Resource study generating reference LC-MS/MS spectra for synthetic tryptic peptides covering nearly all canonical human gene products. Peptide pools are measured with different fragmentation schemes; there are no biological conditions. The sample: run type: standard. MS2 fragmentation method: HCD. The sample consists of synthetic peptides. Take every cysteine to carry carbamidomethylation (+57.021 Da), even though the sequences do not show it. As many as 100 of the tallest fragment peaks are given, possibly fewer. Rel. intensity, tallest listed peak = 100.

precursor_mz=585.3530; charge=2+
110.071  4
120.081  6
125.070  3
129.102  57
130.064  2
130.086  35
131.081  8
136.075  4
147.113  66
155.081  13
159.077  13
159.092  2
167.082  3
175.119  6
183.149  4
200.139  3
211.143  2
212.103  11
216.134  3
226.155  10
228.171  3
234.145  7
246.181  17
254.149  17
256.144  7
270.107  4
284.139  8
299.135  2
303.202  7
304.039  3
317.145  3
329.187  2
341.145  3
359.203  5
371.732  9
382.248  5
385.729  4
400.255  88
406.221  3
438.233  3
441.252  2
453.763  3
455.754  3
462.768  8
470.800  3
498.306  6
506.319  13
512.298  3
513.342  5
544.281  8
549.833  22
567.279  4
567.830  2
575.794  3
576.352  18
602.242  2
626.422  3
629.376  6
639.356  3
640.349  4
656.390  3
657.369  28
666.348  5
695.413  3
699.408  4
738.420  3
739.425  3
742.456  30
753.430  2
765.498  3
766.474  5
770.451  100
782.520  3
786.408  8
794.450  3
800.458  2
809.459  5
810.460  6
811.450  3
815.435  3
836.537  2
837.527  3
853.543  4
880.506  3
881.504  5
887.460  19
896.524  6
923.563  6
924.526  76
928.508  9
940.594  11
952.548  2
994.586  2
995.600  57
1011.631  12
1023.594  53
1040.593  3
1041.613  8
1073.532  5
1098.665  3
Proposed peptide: ASASARLLPGVK
Posterior probability: 99%
PTMs: none; Formula: C51H92N16O15; Calculated mass: 1168.6928 Da; Mass error: -1.2 ppm; Explained intensity: 76%; Observed mass: 1168.691 Da; Residues whose order the peaks leave open: none
Explained peaks:
y1	147.113
y2	246.181
y3	303.202
y4	400.255
y5	513.342
y6	626.422
y7	782.520
y9	940.594
y9++	470.800
y10	1011.631
y10++	506.319
y11	1098.665
y11++	549.833
b2	159.077
b4	317.145
b6	544.281
b7	657.369
b7++	329.187
b8	770.451
b8++	385.729
b10	924.526
b10++	462.768
b11	1023.594
b11++	512.298
y1-H2O	129.102
y1-NH3	130.086
y2-H2O	228.171
y7-NH3	765.498
y8-NH3	836.537
y9-NH3	923.563
b3-H2O	212.103
b4-H2O	299.135
b7-H2O	639.356
b8-NH3	753.430
b10-H2O++	453.763
a2	131.081
a7	629.376
a8	742.456
a11	995.600
p-H2O++	576.352
internal PG	155.081
internal LP-CO	183.149
internal LP	211.143
internal PGV	254.149